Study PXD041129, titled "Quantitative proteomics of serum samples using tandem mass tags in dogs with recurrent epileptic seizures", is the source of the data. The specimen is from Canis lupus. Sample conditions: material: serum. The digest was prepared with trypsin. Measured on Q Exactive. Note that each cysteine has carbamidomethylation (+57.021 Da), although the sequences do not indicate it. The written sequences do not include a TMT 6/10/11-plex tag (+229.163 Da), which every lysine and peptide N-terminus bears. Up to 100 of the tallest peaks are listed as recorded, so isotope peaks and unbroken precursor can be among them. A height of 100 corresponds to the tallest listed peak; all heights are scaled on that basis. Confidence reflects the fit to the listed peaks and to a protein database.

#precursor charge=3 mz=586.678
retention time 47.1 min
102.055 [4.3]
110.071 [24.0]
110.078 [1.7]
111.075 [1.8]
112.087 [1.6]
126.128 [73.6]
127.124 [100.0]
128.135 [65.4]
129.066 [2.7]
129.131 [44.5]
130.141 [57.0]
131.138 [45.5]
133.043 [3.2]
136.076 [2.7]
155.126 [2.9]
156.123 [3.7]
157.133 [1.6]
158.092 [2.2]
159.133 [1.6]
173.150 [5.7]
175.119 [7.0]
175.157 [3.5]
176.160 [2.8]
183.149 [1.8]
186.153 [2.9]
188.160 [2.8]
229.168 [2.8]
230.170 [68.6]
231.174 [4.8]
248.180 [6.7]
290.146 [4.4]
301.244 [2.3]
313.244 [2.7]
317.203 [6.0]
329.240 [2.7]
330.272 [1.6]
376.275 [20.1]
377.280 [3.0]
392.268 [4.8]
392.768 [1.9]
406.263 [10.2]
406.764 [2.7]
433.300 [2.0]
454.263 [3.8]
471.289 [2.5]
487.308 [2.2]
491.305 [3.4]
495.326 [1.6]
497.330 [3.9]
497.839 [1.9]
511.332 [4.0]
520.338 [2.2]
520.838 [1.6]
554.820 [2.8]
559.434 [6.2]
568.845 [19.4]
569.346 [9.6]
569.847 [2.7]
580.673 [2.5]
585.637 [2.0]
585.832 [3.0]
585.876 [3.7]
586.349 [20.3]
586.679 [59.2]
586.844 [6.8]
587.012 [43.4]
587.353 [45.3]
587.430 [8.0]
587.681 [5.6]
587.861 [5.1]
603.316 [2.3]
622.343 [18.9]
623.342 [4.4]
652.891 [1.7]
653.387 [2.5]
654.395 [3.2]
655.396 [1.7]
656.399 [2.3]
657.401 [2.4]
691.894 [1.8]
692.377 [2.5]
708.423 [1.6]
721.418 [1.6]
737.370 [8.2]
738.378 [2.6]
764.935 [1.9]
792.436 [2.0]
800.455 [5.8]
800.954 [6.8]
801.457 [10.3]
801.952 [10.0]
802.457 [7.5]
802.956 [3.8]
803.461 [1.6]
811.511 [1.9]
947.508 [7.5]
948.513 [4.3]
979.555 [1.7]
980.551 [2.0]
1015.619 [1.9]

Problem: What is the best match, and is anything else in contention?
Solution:
#1 SHKPLN[Deamidated]MDK (firm)

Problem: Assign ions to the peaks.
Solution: 127.124 (tag reporter), 126.128 (tag reporter), 230.170 (whole tag), 128.135 (tag reporter), 586.679 (prec^3), 130.141 (tag reporter), 131.138 (tag reporter), 129.131 (tag reporter), 587.012 (prec^3 13C), 110.071 (imm H), 376.275 (y1), 568.845 (b6^2), 622.343 (y3), 406.263 (b3^2), 569.346 (b6^2 13C), 737.370 (y4), 947.508 (y6), 317.203 (b1), 231.174 (whole tag 13C), 623.342 (y3 13C), 948.513 (y6 13C), 511.332 (b5^2), 454.263 (b2), 491.305 (y2), 377.280 (y1 13C), 569.847 (b6^2 13C2), 406.764 (b3^2 13C), 738.378 (y4 13C), 653.387 (y7^2 13C), 580.673 (prec-18^3), 811.511 (b3), 111.075 (imm H 13C), 652.891 (y7^2), 721.418 (y8^2)

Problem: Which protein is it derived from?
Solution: C4a anaphylatoxin (LOC481722, A0A8P0PB17), residues 768 to 776; it is shared, with other genes numbering 1.